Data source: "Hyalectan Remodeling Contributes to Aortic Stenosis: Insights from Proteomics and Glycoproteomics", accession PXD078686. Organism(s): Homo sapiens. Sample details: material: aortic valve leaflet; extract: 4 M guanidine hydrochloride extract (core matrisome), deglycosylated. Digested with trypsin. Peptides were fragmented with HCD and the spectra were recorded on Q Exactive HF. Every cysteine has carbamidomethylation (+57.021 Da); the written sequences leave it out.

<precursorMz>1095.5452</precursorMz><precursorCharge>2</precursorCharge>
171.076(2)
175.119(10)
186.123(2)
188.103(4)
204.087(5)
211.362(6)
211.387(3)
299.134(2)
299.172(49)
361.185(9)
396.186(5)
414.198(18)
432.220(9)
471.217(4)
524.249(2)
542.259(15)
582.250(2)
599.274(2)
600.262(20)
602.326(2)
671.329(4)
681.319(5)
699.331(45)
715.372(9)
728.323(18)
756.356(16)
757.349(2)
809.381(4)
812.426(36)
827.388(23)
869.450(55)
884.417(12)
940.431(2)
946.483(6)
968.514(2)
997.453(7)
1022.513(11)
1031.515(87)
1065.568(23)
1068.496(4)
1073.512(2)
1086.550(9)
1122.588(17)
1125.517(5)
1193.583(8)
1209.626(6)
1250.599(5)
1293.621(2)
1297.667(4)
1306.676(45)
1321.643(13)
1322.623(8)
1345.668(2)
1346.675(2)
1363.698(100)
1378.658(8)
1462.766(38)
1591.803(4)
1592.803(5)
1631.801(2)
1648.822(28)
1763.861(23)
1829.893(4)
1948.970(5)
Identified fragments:
175.119 y1 +R
361.185 y3 +GE
432.220 y4 +A
602.326 y6 +GL
715.372 y7 +P(+15.99)
812.426 y8 +P
869.450 y9 +G
968.514 y10 +V
1065.568 y11 +P
1122.588 y12 +G
1209.626 y13 +S
1306.676 y14 +P
1363.698 y15 +G
1462.766 y16 +V
1591.803 y17 +E
1648.822 y18 +G
1763.861 y19 +D
946.483 y20^2 +K
1948.970 y21 +G
1031.515 y22^2 +P(+15.99)
299.134 b4
542.259 b6 +KD
599.274 b7 +G
728.323 b8 +E
827.388 b9 +V
884.417 b10 +G
1068.496 b12 +PS
1125.517 b13 +G
1321.643 b15 +PV
1378.658 b16 +G
1829.893 b21
1345.668 y15-18
1346.675 y15-17
1631.801 y18-17
1022.513 y22-18^2
524.249 b6-18
582.250 b7-17
809.381 b9-18
681.319 b16-17^2
1086.550 p-18^2
171.076 internal P(+15.99)G
186.123 internal GK
299.172 internal P(+15.99)GK
414.198 internal P(+15.99)GKD
471.217 internal P(+15.99)GKDG
600.262 internal P(+15.99)GKDGE
1592.803 y17 iso1
Possible peptides: {"GAP(+15.99)GKDGEVGPSGPVGPP(+15.99)GLAGER": "90%"}
Elemental formula: C92H148N28O34
Calculated mass: 2189.0713 Da
Source protein: Collagen alpha-2(V) chain (COL5A2, P05997)
Position in protein: 642-665
Organism: Homo sapiens